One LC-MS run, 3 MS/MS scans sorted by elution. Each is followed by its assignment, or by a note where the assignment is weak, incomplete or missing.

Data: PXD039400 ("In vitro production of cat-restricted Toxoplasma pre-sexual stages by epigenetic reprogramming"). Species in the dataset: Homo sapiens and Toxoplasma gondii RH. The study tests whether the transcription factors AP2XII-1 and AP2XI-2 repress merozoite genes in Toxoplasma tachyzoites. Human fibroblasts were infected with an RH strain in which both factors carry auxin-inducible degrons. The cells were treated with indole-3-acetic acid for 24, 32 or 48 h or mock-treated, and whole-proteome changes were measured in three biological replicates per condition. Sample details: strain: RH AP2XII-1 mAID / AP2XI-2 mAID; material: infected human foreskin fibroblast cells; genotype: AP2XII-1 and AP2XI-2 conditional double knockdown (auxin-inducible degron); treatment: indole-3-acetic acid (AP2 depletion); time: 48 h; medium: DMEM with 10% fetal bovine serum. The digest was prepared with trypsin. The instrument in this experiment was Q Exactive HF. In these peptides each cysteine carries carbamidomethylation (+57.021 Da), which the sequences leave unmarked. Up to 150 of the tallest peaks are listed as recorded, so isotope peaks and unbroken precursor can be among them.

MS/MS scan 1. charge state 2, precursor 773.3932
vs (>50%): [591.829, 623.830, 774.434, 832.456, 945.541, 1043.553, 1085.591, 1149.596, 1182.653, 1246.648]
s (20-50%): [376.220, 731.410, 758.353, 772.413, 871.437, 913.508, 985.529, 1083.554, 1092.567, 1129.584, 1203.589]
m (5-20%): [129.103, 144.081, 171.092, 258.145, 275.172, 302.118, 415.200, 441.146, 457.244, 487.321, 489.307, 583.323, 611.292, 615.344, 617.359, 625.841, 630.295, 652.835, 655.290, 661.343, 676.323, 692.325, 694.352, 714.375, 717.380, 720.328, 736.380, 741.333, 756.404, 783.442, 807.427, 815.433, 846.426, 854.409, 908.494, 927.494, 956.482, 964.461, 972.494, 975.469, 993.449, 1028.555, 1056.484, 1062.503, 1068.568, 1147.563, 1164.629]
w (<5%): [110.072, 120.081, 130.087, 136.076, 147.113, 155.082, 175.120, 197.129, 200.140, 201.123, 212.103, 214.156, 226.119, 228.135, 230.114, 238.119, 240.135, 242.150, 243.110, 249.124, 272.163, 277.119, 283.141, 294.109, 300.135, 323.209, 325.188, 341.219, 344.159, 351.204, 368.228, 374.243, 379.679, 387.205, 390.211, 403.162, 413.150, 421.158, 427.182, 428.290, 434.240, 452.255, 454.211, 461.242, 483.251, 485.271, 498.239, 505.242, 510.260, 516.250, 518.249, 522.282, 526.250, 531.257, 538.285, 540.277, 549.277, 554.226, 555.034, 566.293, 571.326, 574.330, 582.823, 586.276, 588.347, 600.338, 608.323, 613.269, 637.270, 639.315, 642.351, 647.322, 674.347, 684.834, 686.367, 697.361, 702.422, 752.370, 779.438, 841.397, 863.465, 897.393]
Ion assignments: nothing assigned
Match: none found
Precursor neutral mass: 1544.772 Da

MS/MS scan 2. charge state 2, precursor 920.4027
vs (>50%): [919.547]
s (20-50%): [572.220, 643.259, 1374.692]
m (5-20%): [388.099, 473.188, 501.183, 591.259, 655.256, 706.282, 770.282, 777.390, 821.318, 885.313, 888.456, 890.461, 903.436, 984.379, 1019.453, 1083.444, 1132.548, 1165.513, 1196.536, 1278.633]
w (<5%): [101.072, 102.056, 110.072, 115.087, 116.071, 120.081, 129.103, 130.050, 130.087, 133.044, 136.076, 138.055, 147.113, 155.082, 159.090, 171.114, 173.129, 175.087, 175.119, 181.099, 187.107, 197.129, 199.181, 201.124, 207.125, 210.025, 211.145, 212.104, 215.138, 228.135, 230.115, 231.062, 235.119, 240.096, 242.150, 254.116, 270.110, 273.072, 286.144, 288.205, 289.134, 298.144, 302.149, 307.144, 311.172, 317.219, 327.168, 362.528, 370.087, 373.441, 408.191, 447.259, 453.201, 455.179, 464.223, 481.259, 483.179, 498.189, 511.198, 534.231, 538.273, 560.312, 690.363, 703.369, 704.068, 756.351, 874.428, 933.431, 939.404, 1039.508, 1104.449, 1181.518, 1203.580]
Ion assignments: nothing assigned
Match: none found
Precursor neutral mass: 1838.791 Da

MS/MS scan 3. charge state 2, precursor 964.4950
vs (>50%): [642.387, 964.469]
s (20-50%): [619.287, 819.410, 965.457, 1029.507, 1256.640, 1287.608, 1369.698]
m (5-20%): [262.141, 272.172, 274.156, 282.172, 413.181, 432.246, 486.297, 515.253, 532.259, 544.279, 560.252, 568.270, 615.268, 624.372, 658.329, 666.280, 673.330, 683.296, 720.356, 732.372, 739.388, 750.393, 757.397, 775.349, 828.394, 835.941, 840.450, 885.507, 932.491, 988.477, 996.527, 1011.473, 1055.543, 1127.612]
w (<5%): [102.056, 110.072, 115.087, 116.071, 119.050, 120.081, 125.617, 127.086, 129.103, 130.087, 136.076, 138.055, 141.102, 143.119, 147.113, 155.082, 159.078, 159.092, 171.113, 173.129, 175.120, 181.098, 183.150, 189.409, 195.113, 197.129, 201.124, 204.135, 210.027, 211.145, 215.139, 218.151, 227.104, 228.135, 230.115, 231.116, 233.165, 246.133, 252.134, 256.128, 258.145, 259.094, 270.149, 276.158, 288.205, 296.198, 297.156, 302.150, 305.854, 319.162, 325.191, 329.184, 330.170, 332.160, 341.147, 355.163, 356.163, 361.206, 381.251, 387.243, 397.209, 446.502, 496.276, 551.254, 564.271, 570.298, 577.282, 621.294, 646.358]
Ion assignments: nothing assigned
Match: none found
Precursor neutral mass: 1926.975 Da